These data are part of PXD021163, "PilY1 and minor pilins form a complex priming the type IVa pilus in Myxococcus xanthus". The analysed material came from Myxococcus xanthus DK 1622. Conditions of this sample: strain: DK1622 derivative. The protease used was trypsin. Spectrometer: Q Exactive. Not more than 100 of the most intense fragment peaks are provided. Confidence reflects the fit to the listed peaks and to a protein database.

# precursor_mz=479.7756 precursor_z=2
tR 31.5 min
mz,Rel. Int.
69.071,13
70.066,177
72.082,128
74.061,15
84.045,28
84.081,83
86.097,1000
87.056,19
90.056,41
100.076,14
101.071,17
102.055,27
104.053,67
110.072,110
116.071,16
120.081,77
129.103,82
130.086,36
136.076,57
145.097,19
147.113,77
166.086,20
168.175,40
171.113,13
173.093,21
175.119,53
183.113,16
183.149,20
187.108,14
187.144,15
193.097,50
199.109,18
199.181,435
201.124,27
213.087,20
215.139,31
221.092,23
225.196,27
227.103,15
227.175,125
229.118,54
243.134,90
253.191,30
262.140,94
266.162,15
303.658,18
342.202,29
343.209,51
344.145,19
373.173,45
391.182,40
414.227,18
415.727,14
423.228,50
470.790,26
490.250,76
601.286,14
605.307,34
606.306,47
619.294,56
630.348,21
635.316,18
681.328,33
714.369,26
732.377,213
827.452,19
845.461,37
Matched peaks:
* 147.113 = y1 +K
* 262.140 = y2 +D
* 391.182 = y3 +E
* 490.250 = y4 +V
* 619.294 = y5 +E
* 732.377 = y6 +L
* 845.461 = y7 +I
* 227.175 = b2 +LI
* 129.103 = y1-H2O
* 130.086 = y1-NH3
* 373.173 = y3-H2O
* 601.286 = y5-H2O
* 714.369 = y6-H2O
* 827.452 = y7-H2O
* 414.227 = y7-H2O^2
* 199.181 = a2
* 201.124 = int(EV-CO)
* 215.139 = int(LE-CO)
* 229.118 = int(EV)
* 243.134 = int(LE)
* 342.202 = int(LEV)
* 344.145 = int(VED)
* 72.082 = immonium V
* 84.045 = immonium E-H2O
* 84.081 = immonium K-NH3
* 86.097 = immonium L/I
* 102.055 = immonium E
Call: LILEVEDK (99%)
Mods: none
Formula: C43H75N9O15
Theoretical neutral mass: 957.5383 Da
Precursor error: -1.7 ppm
Matched intensity: 68%
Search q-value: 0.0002
Protein's organism: Myxococcus xanthus
Observed mass: 957.537 Da
Stretches of unproven order: none